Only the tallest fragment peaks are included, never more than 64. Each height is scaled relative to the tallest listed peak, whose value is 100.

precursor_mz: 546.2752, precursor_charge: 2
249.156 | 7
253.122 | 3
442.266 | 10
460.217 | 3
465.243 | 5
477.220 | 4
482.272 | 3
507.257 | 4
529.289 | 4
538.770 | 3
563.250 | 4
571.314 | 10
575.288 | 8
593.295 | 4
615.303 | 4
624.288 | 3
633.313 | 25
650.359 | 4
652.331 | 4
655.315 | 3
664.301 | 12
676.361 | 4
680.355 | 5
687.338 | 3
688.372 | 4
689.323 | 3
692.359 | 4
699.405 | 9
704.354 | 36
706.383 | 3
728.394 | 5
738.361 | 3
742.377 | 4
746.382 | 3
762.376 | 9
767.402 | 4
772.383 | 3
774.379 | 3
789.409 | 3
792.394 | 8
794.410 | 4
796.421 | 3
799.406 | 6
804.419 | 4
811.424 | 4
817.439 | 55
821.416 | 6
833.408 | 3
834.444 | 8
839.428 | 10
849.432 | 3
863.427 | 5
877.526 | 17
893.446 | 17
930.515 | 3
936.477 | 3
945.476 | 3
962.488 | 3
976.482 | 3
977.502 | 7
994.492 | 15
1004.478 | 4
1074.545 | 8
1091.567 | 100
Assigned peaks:
253.122  y2
460.217  b8-NH3 2+
529.289  b5
563.250  y4
664.301  y5
692.359  b6
774.379  y6-H2O
792.394  y6
811.424  a7
821.416  b7-H2O
839.428  b7
893.446  y7
936.477  b8
976.482  y8-H2O
994.492  y8
Best hit: PTTKTYFPH
Confidence: near certain
Modifications: none
Elemental formula: C52H74N12O14
Monoisotopic mass: 1090.5447 Da
Matched intensity: 19%
Cleavages seen: 8 of 8
Order not shown by the fragments: none

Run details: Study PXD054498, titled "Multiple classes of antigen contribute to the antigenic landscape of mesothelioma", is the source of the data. Sample organism: Homo sapiens. Sample conditions: material: pleural effusion cells; clinical group: epithelioid malignant pleural mesothelioma; extract: HLA class I peptides (W6/32 immunoprecipitation). Digestion protocol: none (no protease). MS instrument: Bruker Daltonics timsTOF series.